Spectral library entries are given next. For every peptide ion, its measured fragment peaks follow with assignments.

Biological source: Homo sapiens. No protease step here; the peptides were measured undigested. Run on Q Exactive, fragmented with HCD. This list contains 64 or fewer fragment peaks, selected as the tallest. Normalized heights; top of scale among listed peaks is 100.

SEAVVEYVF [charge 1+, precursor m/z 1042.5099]
72.081(17%) = imm(V)
73.065(7%)
86.097(6%)
136.076(7%) = imm(Y)
147.102(13%)
199.144(6%) = internal VV
217.082(15%) = b2
229.118(21%) = internal VE
235.144(8%) = internal YV-CO
263.139(14%) = internal YV
265.155(10%) = y2
270.108(6%)
270.181(10%) = internal AVV
288.119(68%) = b3
293.113(16%) = internal EY
300.156(7%) = internal EAV
316.187(11%)
328.186(12%) = internal VVE
359.192(28%) = a4
369.177(27%) = b4-H2O
374.171(7%) = internal VEY-H2O
387.187(100%) = b4
392.181(54%) = internal VEY
399.225(16%) = internal EAVV
429.272(8%)
441.234(9%)
458.262(13%) = a5
463.255(8%)
468.246(27%) = b5-H2O
479.217(7%)
486.256(47%) = b5
491.249(30%) = internal VVEY
498.221(21%)
505.229(10%)
516.230(33%)
550.250(13%)
562.213(7%)
562.289(15%)
569.292(9%)
570.278(8%)
579.277(12%)
580.220(7%)
587.304(8%) = a6
596.305(11%)
597.288(46%) = b6-H2O
604.298(9%)
608.252(6%)
614.315(8%)
615.298(51%) = b6
649.320(14%)
651.295(8%)
661.275(25%)
679.293(51%)
682.374(6%)
692.361(9%)
709.389(13%)
710.373(9%)
727.400(7%)
733.338(13%)
750.368(15%) = a7
760.350(31%) = b7-H2O
778.361(61%) = b7
859.410(7%)
877.432(9%) = b8
How sure: almost certain